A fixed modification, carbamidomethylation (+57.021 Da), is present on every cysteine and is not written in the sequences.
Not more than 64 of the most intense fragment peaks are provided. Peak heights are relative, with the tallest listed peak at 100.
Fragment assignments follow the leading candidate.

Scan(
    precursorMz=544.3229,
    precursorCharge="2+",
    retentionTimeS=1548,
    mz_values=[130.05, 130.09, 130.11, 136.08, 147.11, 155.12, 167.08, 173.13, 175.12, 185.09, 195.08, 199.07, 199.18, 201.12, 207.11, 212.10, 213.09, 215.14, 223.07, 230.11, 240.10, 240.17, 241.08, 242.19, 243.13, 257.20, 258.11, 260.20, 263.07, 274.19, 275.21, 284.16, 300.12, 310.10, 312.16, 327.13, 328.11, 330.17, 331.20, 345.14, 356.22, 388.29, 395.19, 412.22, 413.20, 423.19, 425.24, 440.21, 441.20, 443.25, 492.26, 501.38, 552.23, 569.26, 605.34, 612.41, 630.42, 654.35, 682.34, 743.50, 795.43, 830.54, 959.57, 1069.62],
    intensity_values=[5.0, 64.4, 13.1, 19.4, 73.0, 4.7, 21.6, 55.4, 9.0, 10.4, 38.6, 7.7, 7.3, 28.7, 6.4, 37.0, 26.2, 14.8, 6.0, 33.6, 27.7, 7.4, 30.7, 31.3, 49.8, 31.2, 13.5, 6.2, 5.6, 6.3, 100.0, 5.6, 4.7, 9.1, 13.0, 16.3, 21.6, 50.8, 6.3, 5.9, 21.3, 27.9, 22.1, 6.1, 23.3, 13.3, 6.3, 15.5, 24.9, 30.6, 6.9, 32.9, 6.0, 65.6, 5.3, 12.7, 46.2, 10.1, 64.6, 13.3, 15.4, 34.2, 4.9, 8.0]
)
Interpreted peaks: y1 (147.11), y2 (275.21), y3 (388.29), y4 (501.38), y5 (630.42), y6 (743.50), y7 (830.54), y8 (959.57), b2 (258.11), b3 (345.14), y1-17 (130.09), y2-18 (257.20), y5-18 (612.41), b2-18 (240.10), b2-17 (241.08), b3-18 (327.13), b3-17 (328.11), b4-18 (440.21), b4-17 (441.20), b5-18 (569.26), b6-18 (682.34), b7-18 (795.43), a2 (230.11), SL-28 internal (173.13), SL internal (201.12), LE-28 internal (215.14), IK internal (242.19), LE internal (243.13), ESL-18 internal (312.16), ESL internal (330.17), LEL internal (356.22), SLEL internal (443.25)
Proposed peptides:
1. QESLELIKK [99%]
Modifications: none
Formula: C48H86N12O16
Precursor mass error: +2.5 ppm
Explained intensity: 74%
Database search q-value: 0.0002
Organism: Equus caballus
Measured neutral mass: 1086.631 Da
Stretches of unproven order: none

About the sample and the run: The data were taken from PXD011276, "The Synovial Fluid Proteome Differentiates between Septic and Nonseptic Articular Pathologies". The sample was prepared from Equus caballus. Sample details: material: synovial fluid; health: osteochondrosis; extract: ProteoMiner low-abundance protein enrichment, on-bead tryptic digest. The protein sample was treated with trypsin for digestion. Acquisition instrument: Q Exactive.